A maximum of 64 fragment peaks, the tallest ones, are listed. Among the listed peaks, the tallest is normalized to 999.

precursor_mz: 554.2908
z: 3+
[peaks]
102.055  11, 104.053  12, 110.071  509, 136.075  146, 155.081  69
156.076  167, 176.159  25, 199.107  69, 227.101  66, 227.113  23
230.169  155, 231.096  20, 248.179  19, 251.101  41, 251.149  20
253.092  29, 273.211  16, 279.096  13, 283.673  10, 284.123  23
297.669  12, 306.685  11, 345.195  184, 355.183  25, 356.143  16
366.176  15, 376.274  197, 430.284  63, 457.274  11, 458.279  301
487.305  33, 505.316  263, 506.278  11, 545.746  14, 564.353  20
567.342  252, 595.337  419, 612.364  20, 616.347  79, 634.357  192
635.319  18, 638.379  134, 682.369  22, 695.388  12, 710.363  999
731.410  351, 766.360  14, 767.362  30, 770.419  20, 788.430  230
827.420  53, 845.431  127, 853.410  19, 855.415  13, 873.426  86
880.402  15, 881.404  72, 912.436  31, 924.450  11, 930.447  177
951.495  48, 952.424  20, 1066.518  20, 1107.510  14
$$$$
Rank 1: (+229.16)-DLHDYGPEEK(+229.16) (0.99)
Mods: a TMT 6/10/11-plex tag on the N-terminus and a TMT 6/10/11-plex tag on K10
Chemical formula: C68[13C]8H115N15[15N]2O24
Theoretical neutral mass: 1659.8510 Da
Precursor error: -0.3 ppm
Bonds covered: 9 of 9
Source protein: Creatine kinase (NEMVEDRAFT_v1g227908, A7RG45)
Residues: 96-105
Taxon: Nematostella vectensis
Neutral mass: 1659.851 Da
Residues whose order the peaks leave open: none
Peak identities: 102.055 = E immonium, 110.071 = H immonium, 136.075 = Y immonium, 155.081 = internal GP, 199.107 = internal PE-CO, 227.101 = internal PE, 230.169 = cleaved tag, 251.101 = internal DY-CO, 251.149 = internal LH, 253.092 = internal HD, 279.096 = internal DY, 284.123 = internal GPE, 345.195 = b1, 356.143 = internal PEE, 366.176 = internal LHD, 376.274 = y1, 430.284 = a2, 458.279 = b2, 487.305 = y2-H2O, 505.316 = y2, 567.342 = a3, 595.337 = b3, 616.347 = y3-H2O, 634.357 = y3, 682.369 = a4, 710.363 = b4, 731.410 = y4, 770.419 = y5-H2O, 788.430 = y5, 845.431 = a5, 855.415 = b5-H2O, 873.426 = b5, 912.436 = b6-H2O, 930.447 = b6, 951.495 = y6, 1066.518 = y7

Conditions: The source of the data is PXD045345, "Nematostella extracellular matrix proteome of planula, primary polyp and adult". The sample was taken from Nematostella vectensis. Sample conditions: material: decellularized mesoglea (extracellular matrix). Enzymatic digestion was performed using trypsin. Instrument for these spectra: Q Exactive.